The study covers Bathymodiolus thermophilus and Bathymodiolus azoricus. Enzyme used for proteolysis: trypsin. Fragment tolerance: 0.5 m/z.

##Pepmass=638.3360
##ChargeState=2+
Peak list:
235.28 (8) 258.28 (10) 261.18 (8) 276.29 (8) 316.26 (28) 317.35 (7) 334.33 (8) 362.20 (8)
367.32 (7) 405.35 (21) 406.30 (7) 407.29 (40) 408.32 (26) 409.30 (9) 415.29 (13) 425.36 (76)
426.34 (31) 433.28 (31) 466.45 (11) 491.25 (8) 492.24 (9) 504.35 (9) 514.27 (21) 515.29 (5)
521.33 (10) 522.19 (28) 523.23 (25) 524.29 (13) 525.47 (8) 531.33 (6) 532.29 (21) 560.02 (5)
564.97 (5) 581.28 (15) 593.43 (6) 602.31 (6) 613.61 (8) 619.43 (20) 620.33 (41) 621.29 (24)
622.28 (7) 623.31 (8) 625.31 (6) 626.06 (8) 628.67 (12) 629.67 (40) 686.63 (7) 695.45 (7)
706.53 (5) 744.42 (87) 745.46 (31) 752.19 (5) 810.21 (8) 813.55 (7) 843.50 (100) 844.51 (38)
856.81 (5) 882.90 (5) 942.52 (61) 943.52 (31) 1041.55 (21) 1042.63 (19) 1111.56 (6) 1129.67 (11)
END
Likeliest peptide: FSVVVYDYGVK 0.99
PTMs: none
Formula: C62H90N12O17
Intensity explained: 53%
Observed mass: 1274.657 Da
Peak assignments:
235.28 b2+
316.26 b3-H2O+
334.33 b3+
405.35 a4+
415.29 b4-H2O+
433.28 b4+
466.45 y4+
504.35 a5+
514.27 b5-H2O+
515.29 b5-H2O+ isotope
521.33 y9++
532.29 b5+
564.97 y10++
581.28 y5+
629.67 p-H2O++
695.45 b6+
744.42 y6+
745.46 y6+ isotope
843.50 y7+
844.51 y7+ isotope
942.52 y8+
943.52 y8+ isotope
1041.55 y9+
1129.67 b10+